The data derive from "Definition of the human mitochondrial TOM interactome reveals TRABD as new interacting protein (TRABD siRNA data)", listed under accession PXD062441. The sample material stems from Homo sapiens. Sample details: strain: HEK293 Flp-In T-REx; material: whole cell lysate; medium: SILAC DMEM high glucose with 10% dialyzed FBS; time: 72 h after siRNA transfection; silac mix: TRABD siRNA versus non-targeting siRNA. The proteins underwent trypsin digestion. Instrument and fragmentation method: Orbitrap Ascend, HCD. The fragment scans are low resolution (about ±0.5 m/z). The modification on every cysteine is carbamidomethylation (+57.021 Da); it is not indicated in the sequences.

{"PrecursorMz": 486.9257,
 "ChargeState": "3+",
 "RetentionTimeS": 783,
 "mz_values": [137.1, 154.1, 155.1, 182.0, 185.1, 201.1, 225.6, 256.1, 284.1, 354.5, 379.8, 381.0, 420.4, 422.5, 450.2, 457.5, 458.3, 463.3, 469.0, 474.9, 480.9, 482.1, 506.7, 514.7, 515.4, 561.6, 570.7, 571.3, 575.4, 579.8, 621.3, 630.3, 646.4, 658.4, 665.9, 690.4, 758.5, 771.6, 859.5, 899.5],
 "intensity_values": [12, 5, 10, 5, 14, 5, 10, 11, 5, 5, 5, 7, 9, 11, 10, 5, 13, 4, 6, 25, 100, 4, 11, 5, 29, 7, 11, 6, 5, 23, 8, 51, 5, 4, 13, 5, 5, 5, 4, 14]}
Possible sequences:
#1 QATENAK(+8.01)EEVR(+10.01)R(+10.01) (very strong)
Modified residues: a heavy SILAC label on K7, a heavy SILAC label on R11 and a heavy SILAC label on R12
Monoisotopic mass: 1457.7581 Da
Error: -1.9 ppm
Protein: Elongation factor 1-gamma (EEF1G, P26641)
Residues: 126-137
Fragment annotation:
185.1	y(1)
450.2	y(3)
225.6	y(3) 2+
422.5	y(6) 2+
458.3	y(7) 2+
515.4	y(8) 2+
579.8	y(9) 2+
630.3	y(10) 2+
665.9	y(11) 2+
690.4	y(5)-H2O
621.3	y(10)-H2O 2+
182.0	b(2)-H2O
284.1	b(3)-NH3
480.9	parent-H2O 3+